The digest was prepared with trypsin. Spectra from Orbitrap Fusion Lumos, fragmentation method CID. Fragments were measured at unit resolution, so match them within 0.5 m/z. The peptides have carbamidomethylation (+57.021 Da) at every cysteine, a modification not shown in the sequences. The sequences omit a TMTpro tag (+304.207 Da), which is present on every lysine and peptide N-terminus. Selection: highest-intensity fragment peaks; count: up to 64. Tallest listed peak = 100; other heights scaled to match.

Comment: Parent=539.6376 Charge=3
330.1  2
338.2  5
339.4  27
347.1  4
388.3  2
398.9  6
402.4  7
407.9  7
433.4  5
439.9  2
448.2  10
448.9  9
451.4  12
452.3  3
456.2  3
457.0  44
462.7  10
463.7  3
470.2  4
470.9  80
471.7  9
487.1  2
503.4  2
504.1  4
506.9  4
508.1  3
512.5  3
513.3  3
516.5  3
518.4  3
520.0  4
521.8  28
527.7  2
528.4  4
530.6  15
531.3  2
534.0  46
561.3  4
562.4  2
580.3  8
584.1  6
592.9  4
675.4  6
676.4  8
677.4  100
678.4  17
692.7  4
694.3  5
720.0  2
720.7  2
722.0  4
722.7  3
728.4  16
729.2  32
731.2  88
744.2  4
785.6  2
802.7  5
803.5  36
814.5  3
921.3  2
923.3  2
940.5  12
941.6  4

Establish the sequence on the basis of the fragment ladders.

Precursor: m/z 539.6376; charge: 3+; neutral mass: 1615.891 Da.

y-ion ladder, read starting at the C-terminus, from H2O plus a proton (19.018):
y1 451.4: +432.4 = K(+304.21)
y2 580.3: +128.9 = E
y3 677.4: +97.1 = P
y4 814.5: +137.1 = H
MH+ exceeds the last y ion by 802.4, corresponding to a gap, left open

b ladder (N-terminus first), start = proton (1.007):
b2 561.3: +560.3 = perhaps Q + Q, after taking off the terminal +304.21
b3 675.4: +114.1 = N
b4 803.5: +128.1 = Q
b5 940.5: +137.0 = H
MH+ - H2O - last b ion: 658.4 = a gap, left open

Sequence with mass gaps: [560.3 Da]NQHPEK.

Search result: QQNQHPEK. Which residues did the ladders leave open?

(tmtpro)-QQ accounts for the 560.3 gap (calc. 560.324).
Total: 1615.893 Da calculated, 1615.891 Da from the precursor.

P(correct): 99%
Fragment ions:
  339.4 y3++
  407.9 y4++
  451.4 y1+
  452.3 y1+ isotope
  470.9 b5++
  534.0 precursor-H2O+++
  561.3 b2+
  580.3 y2+
  592.9 y7++
  675.4 b3+
  677.4 y3+
  678.4 y3+ isotope
  803.5 b4+
  814.5 y4+
  940.5 b5+
  941.6 b5+ isotope